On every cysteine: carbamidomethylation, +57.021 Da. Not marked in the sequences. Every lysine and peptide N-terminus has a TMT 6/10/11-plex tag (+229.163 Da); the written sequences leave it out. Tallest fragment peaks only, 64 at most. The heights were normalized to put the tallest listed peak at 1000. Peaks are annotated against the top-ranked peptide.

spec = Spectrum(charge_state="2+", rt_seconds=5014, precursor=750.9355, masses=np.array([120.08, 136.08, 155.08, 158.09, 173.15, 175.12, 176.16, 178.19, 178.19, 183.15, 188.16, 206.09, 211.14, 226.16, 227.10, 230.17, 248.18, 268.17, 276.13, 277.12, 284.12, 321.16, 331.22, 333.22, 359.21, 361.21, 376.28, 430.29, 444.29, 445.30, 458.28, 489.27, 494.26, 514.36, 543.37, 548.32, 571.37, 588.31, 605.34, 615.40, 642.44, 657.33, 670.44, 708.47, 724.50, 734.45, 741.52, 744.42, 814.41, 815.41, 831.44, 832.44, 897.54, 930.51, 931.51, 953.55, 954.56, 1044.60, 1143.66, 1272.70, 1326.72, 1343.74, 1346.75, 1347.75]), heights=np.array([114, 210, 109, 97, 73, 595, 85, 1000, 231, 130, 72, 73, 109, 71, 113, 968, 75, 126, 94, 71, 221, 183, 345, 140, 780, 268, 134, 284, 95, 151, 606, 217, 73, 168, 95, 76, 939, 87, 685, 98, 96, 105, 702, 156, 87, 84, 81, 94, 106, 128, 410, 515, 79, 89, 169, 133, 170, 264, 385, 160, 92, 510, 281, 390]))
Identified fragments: 136.08 [imm. Y], 155.08 [int. GP], 158.09 [y1-NH3], 175.12 [y1], 183.15 [int. PL-CO], 211.14 [int. PL], 227.10 [int. PE], 230.17 [cleaved tag], 268.17 [int. GPL], 284.12 [int. PEG], 321.16 [y2-NH3], 331.22 [a1], 359.21 [b1], 430.29 [a2], 458.28 [b2], 494.26 [int. PEGPL], 543.37 [a3], 548.32 [y4], 571.37 [b3], 588.31 [y5-NH3], 605.34 [y5], 642.44 [a4], 657.33 [int. PEGPLY], 670.44 [b4], 814.41 [y7-NH3], 831.44 [y7], 930.51 [y8], 953.55 [b7]
Sequence: EVLVPEGPLYR
How sure: 0.99
Other candidates: nothing close
Monoisotopic mass: 1499.8551 Da; Precursor mass error: +0.9 ppm; Share of listed intensity explained: 55%; Cleavages seen: 7 of 10; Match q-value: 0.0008; Source protein: Immunoglobulin superfamily member 8 (IGSF8, Q969P0); Location: 29-39; Protein's organism: Homo sapiens; Order not shown by the fragments: P5-E6, P8-Y10

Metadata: The sample under study is from Homo sapiens. Digestion: trypsin. The fragmentation method was HCD, and the measurements were made on Q Exactive.